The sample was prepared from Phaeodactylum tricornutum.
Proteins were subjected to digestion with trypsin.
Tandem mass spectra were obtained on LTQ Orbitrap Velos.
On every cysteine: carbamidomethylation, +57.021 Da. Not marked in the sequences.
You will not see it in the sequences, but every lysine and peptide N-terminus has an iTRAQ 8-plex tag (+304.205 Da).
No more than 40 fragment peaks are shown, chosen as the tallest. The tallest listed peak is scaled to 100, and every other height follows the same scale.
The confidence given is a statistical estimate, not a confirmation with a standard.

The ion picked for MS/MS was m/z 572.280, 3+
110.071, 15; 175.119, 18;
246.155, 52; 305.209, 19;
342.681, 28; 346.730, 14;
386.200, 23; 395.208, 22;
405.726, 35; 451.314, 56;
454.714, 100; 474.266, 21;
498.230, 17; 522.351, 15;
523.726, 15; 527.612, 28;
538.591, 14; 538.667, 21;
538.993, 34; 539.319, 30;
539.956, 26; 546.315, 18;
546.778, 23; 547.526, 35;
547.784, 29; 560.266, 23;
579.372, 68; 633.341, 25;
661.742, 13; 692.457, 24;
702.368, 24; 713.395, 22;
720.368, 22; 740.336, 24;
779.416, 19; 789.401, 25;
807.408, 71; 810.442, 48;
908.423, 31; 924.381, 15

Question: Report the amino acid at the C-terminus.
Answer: R, arginine.

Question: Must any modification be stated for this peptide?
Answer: Yes, the peptide bears phosphorylation on S9.

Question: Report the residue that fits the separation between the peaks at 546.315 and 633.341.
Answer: A difference of 87.026 is observed; it matches serine (S), residue mass 87.032.

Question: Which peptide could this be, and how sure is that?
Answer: GPSSSSPAS[Phospho]VLDAR
Confidence: 99%

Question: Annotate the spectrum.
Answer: 454.714 [y8++], 807.408 [b6], 246.155 [y2], 810.442 [y8-H3PO4], 405.726 [y8-H3PO4++], 908.423 [y8], 633.341 [b4], 789.401 [b6-H2O], 740.336 [y6], 702.368 [b5-H2O], 713.395 [y7-H3PO4], 474.266 [y4], 305.209 [tag ion], 779.416 [a6], 546.315 [b3], 175.119 [y1], 498.230 [y9++]